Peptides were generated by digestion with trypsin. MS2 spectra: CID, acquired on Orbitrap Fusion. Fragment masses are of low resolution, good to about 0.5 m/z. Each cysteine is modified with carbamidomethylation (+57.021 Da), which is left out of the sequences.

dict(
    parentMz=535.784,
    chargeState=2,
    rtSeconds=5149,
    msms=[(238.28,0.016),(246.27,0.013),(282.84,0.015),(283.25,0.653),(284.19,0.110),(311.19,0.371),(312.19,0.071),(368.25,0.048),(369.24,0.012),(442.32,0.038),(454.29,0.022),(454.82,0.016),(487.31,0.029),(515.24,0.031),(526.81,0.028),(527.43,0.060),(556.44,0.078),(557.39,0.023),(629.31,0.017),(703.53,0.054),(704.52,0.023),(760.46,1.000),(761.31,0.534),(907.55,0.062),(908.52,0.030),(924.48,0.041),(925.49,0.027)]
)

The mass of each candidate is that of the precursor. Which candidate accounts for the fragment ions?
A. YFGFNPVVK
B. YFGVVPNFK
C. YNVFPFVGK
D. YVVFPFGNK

It is A, YFGFNPVVK.

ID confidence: secure
Annotated peaks: 760.46 is y7, 283.25 is a2, 761.31 is y7 isotope, 311.19 is b2, 556.44 is y5, 703.53 is y6, 368.25 is b3, 924.48 is b8, 442.32 is y4, 515.24 is b4, 487.31 is a4, 526.81 is precursor-H2O++, 925.49 is b8 isotope, 704.52 is y6 isotope, 557.39 is y5 isotope, 454.29 is y8++, 629.31 is b5, 246.27 is y2, 369.24 is b3 isotope